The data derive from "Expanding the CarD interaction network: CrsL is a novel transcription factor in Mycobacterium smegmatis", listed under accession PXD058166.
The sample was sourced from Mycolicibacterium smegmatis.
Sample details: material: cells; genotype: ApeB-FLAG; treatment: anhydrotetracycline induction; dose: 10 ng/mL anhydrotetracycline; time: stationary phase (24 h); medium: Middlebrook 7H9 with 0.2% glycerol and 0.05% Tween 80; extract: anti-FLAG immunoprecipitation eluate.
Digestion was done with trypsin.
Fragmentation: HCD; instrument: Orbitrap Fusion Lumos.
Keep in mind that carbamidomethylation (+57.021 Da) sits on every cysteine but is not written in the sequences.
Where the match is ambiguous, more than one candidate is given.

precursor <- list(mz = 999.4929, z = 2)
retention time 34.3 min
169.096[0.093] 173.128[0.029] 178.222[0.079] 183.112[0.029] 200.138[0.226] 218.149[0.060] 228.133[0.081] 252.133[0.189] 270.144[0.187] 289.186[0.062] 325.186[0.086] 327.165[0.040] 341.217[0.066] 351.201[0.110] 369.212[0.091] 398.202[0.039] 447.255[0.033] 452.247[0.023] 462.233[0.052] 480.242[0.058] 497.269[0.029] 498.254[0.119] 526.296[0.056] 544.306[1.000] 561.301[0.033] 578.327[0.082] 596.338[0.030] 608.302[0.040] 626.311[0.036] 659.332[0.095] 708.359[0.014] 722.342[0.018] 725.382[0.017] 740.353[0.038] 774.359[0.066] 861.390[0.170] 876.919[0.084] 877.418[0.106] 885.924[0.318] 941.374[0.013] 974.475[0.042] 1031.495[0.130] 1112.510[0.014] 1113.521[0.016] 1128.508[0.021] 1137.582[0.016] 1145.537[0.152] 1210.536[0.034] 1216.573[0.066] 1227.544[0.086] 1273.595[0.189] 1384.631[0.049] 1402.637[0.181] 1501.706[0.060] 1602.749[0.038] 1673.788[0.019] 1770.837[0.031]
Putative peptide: NLPATVEGANGLSDDPGTAAK [very high]
Modified residues: none | Molecular formula: C83H136N24O33 | Theoretical neutral mass: 1996.9702 Da | Cleavages seen: 17 of 20 | Source protein: EcsC protein family protein (MSMEG_5048, A0R2B0)
What each peak is: 169.096 (PA internal) | 200.138 (a2+) | 218.149 (y2+) | 228.133 (b2+) | 252.133 (PAT-H2O internal) | 270.144 (PAT internal) | 289.186 (y3+) | 325.186 (b3+) | 327.165 (PGTA internal) | 369.212 (PATV internal) | 398.202 (PGTAA internal) | 447.255 (y5+) | 480.242 (b5-NH3+) | 497.269 (b5+) | 498.254 (PATVE internal) | 526.296 (y6-H2O+) | 544.306 (y6+) | 578.327 (b6-H2O+) | 596.338 (b6+) | 659.332 (y7+) | 708.359 (b7-NH3+) | 725.382 (b7+) | 774.359 (y8+) | 861.390 (y9+) | 876.919 (y19-H2O++) | 877.418 (y19-NH3++) | 885.924 (y19++) | 974.475 (y10+) | 1031.495 (y11+) | 1128.508 (y12-NH3+) | 1137.582 (b12+) | 1145.537 (y12+) | 1216.573 (y13+) | 1273.595 (y14+) | 1384.631 (y15-H2O+) | 1402.637 (y15+) | 1501.706 (y16+) | 1602.749 (y17+) | 1673.788 (y18+) | 1770.837 (y19+)